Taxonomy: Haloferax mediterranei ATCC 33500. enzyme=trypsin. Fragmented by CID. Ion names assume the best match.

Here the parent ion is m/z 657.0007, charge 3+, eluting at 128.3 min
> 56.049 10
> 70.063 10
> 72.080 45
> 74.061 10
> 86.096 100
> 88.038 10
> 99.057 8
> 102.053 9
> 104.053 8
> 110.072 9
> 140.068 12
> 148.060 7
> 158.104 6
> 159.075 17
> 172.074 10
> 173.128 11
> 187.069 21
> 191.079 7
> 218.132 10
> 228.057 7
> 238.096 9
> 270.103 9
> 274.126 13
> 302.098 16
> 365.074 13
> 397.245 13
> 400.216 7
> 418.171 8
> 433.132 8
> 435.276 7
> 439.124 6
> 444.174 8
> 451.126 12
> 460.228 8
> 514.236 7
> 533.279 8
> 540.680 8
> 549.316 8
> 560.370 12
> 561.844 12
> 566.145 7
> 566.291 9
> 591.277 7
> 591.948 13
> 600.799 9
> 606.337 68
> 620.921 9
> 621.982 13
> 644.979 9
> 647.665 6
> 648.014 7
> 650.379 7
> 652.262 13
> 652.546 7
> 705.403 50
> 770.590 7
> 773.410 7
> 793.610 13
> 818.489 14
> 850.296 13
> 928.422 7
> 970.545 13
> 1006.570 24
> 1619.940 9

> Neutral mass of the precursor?
In daltons, 1967.980, from (m/z − 1.00728) × 3.

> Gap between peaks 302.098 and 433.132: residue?
The step is 131.034; methionine (M) has residue mass 131.040 and matches it.

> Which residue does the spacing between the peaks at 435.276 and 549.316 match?
The interval measures 114.040 and matches asparagine (N), residue mass 114.043.

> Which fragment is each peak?
435.276: y3 +FLR | 549.316: y4 +N | 606.337: y5 +G | 705.403: y6 +V | 818.489: y7 +L | 1006.570: y9 +ST | 187.069: b2 +GE | 302.098: b3 +D | 433.132: b4 +M | 850.296: b8 | 159.075: a2 | 400.216: int(QALS) | 72.080: V immonium | 74.061: T immonium | 86.096: L/I immonium | 88.038: D immonium | 104.053: M immonium

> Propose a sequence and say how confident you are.
GEDMSMQALSTLVGNFLR (good, 90%)

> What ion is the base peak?
The ion L/I immonium gives the peak at m/z 86.096; it corresponds to the immonium ion of leucine or isoleucine.

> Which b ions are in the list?
b2, b3, b4 and b8.

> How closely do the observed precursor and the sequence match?
Referenced to the computed m/z of 656.9888, the error is +18.2 ppm.